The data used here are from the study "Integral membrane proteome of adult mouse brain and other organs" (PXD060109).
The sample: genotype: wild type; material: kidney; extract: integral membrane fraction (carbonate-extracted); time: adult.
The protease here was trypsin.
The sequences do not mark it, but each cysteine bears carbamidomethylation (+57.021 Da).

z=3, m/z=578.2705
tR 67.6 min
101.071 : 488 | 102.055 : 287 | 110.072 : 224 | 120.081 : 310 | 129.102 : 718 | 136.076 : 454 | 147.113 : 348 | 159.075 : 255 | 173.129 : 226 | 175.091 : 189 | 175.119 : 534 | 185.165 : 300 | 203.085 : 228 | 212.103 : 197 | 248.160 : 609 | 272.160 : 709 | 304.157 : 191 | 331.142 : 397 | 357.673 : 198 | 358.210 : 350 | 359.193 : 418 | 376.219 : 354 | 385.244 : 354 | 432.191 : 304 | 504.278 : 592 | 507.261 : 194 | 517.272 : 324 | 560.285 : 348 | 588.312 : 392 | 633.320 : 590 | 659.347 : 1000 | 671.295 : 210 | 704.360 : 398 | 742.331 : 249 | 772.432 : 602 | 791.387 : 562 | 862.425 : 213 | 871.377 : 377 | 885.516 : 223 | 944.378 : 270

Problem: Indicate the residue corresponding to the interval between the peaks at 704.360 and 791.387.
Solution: Observed difference: 87.027. Matching residue: serine (S). Residue mass: 87.032.

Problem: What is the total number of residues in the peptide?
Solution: Residue count: 15.

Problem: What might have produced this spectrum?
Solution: YRFM[Oxidation]GAEASAESIER (confident, 99%)

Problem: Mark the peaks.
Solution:
immonium E	102.055
immonium F	120.081
immonium Y	136.076
y1	175.119
y4	504.278
y5	633.320
b5	671.295
y6	704.360
b6	742.331
y7	791.387
y8	862.425
b7	871.377
Looks chimeric with: TGLLIAAGGGGAAK, charge 2, m/z 578.84; its peaks: y1 147.113, b2 159.075, b3 272.160, b4 385.244, y7 517.272, y8 588.312, y9 659.347, y10 772.432, y11 885.516